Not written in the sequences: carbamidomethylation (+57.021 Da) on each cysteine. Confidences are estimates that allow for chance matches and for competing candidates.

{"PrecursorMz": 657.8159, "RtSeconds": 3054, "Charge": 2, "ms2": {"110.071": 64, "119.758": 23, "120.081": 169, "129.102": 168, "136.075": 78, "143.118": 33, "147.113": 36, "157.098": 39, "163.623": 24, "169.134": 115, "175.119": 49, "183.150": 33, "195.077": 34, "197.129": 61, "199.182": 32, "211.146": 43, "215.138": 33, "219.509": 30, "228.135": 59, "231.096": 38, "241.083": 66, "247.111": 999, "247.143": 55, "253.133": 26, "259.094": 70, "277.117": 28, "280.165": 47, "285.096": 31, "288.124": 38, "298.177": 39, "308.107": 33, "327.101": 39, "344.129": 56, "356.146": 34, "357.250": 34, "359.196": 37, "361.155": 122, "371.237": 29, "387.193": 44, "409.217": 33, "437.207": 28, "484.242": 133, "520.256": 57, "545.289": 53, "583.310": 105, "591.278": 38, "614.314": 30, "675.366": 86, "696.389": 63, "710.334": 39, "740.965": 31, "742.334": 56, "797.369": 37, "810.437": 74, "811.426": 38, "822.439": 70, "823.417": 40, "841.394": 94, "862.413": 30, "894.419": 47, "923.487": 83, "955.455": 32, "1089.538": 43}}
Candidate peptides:
1. EEPVTADVINPM (99%)
PTMs: none | Calculated mass: 1313.6173 Da | Backbone bonds with an ion: 6 of 11 | From protein: U4/U6.U5 tri-snRNP-associated protein 1 (SART1, O43290) | Position in protein: 148-159 | Species: Homo sapiens | Observed mass: 1313.617 Da
Ion assignments:
247.11 y2+
361.16 y3+
259.09 b2+
356.15 b3+
742.33 b7+
841.39 b8+
344.13 y3-NH3+
241.08 b2-H2O+
437.21 b4-H2O+
231.10 a2+
280.17 int PVT-H2O
298.18 int PVT
484.24 int PVTAD
583.31 int PVTADV

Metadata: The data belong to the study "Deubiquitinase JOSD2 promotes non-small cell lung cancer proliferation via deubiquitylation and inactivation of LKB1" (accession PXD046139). Taxon: Homo sapiens. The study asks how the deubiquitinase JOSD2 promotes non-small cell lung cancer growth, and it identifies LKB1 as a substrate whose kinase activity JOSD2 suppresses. The proteins were cleaved with trypsin. The fragmentation method was HCD, and the measurements were made on Q Exactive Plus.